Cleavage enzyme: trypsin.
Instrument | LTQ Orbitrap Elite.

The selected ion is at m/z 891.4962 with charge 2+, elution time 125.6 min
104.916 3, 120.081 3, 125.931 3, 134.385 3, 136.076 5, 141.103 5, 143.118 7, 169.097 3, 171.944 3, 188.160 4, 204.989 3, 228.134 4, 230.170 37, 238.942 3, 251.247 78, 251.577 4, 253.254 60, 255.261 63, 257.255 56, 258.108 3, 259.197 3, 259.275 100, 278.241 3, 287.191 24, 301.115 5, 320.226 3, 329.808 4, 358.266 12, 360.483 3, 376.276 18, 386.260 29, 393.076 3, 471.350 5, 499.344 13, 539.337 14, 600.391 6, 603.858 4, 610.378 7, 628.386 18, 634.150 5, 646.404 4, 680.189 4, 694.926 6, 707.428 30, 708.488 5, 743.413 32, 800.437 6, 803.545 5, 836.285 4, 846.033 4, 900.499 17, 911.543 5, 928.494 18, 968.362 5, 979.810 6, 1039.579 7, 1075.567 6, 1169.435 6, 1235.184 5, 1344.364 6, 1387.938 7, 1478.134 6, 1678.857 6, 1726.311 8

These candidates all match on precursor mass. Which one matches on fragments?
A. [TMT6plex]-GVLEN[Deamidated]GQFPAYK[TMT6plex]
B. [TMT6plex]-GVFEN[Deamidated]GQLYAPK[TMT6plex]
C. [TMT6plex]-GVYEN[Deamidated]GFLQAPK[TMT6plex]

A fits best.

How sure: secure
Fragment matches:
y1	376.276
y2	539.337
y3	610.378
y4	707.428
y7	1039.579
b1	287.191
b2	386.260
b3	499.344
b4	628.386
b5	743.413
b6	800.437
b7	928.494
b8	1075.567
a1	259.197
a2	358.266
a3	471.350
a4	600.391
a7	900.499
internal N[Deamidated]GQ	301.115
imm(F)	120.081
imm(Y)	136.076
cleaved tag	230.170